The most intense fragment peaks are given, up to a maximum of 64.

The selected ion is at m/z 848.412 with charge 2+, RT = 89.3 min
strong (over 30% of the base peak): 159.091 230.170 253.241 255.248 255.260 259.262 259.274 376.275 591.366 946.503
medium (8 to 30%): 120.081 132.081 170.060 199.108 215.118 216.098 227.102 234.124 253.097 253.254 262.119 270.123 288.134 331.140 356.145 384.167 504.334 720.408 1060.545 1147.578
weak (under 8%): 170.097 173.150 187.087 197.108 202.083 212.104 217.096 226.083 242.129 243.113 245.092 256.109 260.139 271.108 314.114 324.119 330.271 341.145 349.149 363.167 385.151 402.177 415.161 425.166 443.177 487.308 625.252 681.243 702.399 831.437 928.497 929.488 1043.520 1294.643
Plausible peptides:
1) WTNFSNPEESQK(tmt) - 0.99
Modifications: a TMT 6/10/11-plex tag on K12
Explained intensity: 60%
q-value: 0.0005
Observed mass: 1694.809 Da
Order not fixed by the main ion series: W1-T2, P7-E8
Peaks accounted for:
mz,ion
376.275,y1
504.334,y2
591.366,y3
720.408,y4
946.503,y6
1060.545,y7
1147.578,y8
1294.643,y9
288.134,b2
402.177,b3
487.308,y2-NH3
702.399,y4-H2O
831.437,y5-H2O
928.497,y6-H2O
1043.520,y7-NH3
270.123,b2-H2O
384.167,b3-H2O
385.151,b3-NH3
260.139,a2
199.108,PE-CO internal
202.083,SN internal
212.104,NP internal
216.098,TN internal
227.102,PE internal
234.124,NF-CO internal
262.119,NF internal
331.140,NFS-H2O internal
341.145,NPE internal
349.149,NFS internal
356.145,PEE internal
363.167,TNF internal
443.177,PEES internal
120.081,imm. F
159.091,imm. W
230.170,intact tag

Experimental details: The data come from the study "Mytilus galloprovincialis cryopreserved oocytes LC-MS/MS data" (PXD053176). The sample was sourced from Mytilus galloprovincialis. Recorded for this sample: material: oocytes; multiplexed conditions: seawater control, DMSO 1.5 M, ethylene glycol 1.5 M, each cryoprotectant with flash freezing or monitored slow freezing; fraction: 3. enzyme=trypsin. Acquisition instrument: LTQ Orbitrap Elite.